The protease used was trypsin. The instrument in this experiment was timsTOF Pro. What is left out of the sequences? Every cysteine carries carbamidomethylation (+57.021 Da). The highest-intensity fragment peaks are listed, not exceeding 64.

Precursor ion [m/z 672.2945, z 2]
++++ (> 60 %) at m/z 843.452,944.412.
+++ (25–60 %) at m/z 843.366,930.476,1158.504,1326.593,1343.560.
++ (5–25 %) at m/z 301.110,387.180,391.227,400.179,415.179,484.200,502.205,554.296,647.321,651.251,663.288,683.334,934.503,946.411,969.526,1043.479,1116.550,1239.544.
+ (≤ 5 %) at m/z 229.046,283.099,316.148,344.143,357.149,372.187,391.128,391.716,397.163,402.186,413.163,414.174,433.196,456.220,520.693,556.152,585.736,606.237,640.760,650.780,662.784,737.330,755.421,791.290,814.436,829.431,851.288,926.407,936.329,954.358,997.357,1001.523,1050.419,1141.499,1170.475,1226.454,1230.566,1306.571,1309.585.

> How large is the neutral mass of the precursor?
First m/z − 1.00728, then × 2: 1342.574 Da.

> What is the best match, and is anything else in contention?
NADVTCEYPFK
Match probability: 0.99

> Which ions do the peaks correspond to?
{"b3-H2O": 283.099, "b3": 301.110, "int. DVT": 316.148, "a4": 372.187, "int. TCE": 391.128, "y3": 391.227, "b4": 400.179, "b5-NH3": 484.200, "y4": 554.296, "precursor-H2O++": 663.288, "y5": 683.334, "y6": 843.366, "y7-H2O": 926.407, "b8-NH3": 936.329, "y7": 944.412, "y8": 1043.479, "b9": 1050.419, "y9": 1158.504}